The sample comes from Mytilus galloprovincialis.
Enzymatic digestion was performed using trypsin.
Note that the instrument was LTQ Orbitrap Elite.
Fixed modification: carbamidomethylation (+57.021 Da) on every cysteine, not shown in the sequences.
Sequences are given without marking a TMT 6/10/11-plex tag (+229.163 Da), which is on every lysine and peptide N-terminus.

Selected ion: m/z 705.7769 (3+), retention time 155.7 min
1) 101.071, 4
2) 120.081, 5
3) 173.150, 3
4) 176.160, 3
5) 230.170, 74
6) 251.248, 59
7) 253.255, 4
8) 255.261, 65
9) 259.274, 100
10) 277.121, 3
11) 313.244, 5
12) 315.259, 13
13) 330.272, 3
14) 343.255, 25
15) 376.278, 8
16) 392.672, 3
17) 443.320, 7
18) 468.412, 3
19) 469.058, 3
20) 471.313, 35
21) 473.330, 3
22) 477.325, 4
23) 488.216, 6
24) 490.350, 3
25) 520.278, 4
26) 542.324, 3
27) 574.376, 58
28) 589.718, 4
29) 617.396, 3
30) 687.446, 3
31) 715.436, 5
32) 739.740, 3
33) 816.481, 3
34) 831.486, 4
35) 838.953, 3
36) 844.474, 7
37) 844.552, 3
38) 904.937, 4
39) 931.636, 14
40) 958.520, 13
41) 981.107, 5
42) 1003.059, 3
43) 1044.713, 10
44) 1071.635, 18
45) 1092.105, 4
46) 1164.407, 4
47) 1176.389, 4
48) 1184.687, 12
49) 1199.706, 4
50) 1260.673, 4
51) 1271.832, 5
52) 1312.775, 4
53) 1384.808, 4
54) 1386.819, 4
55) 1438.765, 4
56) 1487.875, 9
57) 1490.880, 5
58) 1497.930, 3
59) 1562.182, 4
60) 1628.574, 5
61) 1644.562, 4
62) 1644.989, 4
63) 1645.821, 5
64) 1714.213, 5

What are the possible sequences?
LQPFENLLKPTK
Confidence: very strong

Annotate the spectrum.
- 101.071: Imm-Q
- 120.081: Imm-F
- 230.170: cleaved tag
- 315.259: a1+
- 343.255: b1+
- 376.278: y1+
- 443.320: a2+
- 471.313: b2+
- 477.325: y2+
- 488.216: internal PFEN
- 574.376: y3+
- 715.436: b4+
- 816.481: a5+
- 844.474: b5+
- 931.636: y4+
- 958.520: b6+
- 1044.713: y5+
- 1184.687: b8+
- 1271.832: y7+
- 1644.989: y10+

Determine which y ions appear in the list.
y1, y2, y3, y4, y5, y7 and y10.

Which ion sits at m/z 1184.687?
m/z 1184.687 is b8+: the first 8 residues (LQPFENLL), charge 1+.

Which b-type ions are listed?
b1, b2, b4, b5, b6 and b8.

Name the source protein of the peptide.
glutathione transferase (MGAL_10B017881, A0A8B6DSG8), residues 126 to 137; number of other genes with the same peptide: 1.